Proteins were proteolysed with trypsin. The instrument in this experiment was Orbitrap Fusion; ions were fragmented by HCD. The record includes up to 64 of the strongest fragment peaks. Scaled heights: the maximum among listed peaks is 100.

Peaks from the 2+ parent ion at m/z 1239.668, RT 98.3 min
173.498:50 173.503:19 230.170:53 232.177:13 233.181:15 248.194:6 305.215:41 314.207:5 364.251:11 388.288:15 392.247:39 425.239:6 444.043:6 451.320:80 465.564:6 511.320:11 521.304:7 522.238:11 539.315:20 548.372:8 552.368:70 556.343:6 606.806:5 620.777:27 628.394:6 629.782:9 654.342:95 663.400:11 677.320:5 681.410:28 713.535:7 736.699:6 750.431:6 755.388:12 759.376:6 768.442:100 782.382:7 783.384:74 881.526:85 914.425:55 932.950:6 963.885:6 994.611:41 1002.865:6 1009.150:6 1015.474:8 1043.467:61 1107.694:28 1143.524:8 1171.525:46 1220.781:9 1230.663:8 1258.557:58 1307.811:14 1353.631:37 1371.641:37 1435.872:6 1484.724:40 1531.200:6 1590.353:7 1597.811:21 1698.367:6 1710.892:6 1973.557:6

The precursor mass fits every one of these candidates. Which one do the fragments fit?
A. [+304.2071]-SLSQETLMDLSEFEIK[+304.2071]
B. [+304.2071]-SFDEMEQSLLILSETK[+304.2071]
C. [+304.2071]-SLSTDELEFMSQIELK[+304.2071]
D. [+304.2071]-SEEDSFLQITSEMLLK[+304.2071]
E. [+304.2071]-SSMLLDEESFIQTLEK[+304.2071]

Answer: B
Matches among the b and y ions: 2 for A, 22 for B, 2 for C, 2 for D and 2 for E.

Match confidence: near certain
Assigned peaks: 451.320: y1+, 552.368: y2+, 681.410: y3+, 768.442: y4+, 881.526: y5+, 994.611: y6+, 1107.694: y7+, 1220.781: y8+, 1307.811: y9+, 1435.872: y10+, 392.247: b1+, 539.315: b2+, 654.342: b3+, 783.384: b4+, 914.425: b5+, 1043.467: b6+, 1171.525: b7+, 1258.557: b8+, 1371.641: b9+, 1484.724: b10+, 1597.811: b11+, 1710.892: b12+, 663.400: y3-H2O+, 750.431: y4-H2O+, 521.304: b2-H2O+, 1353.631: b9-H2O+, 364.251: a1+, 511.320: a2+, 755.388: a4+, 1015.474: a6+, 1143.524: a7+, 1230.663: precursor-H2O++, 314.207: internal-SLL, 305.215: tag ion